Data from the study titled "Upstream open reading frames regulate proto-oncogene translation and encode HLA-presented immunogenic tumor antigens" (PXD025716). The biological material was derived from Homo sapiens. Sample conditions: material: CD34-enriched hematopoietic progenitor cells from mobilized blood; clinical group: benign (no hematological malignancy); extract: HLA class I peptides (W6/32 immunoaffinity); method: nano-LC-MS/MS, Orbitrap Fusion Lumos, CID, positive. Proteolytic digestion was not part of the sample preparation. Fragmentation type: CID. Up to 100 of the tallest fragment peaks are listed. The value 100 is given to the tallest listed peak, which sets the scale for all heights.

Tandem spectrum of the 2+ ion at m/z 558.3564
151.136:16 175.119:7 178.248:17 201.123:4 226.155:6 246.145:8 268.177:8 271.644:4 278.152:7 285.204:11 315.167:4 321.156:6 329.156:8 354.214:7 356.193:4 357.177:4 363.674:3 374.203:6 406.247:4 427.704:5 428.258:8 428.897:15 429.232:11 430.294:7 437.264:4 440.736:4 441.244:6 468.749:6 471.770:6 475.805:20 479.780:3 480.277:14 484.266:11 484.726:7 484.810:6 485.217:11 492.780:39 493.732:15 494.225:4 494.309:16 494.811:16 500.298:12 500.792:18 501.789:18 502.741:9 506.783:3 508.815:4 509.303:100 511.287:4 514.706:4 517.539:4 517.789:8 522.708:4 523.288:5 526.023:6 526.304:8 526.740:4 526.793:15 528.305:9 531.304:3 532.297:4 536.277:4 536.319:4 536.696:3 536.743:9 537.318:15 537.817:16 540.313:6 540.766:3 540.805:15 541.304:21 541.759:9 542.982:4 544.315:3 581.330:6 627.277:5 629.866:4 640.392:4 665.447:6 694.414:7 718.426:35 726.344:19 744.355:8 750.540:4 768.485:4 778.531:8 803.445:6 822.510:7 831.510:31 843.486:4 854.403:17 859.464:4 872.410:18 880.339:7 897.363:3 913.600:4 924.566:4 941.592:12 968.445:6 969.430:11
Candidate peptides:
- KRIPAVIYR, probability 90%
Precursor mass error: +0.7 ppm | Explained intensity: 17% | Backbone bonds with an ion: 6 of 8 | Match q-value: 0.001 | Source protein: Phosphatidylinositol-3,5-bisphosphate 3-phosphatase MTMR3 (MTMR3, Q13615) | Location: 216-224 | Species: Homo sapiens | Neutral mass: 1114.698 Da | Order taken from the database: P4-V6
Assigned peaks: [(175.12, "y(1)"), (268.18, "b(2)-NH3"), (285.20, "b(2)"), (321.16, "y(2)-NH3"), (494.31, "y(8)^2"), (494.81, "y(8)^2+i"), (665.45, "b(6)"), (718.43, "y(6)"), (750.54, "a(7)"), (778.53, "b(7)"), (831.51, "y(7)"), (913.60, "a(8)"), (924.57, "b(8)-NH3"), (941.59, "b(8)")]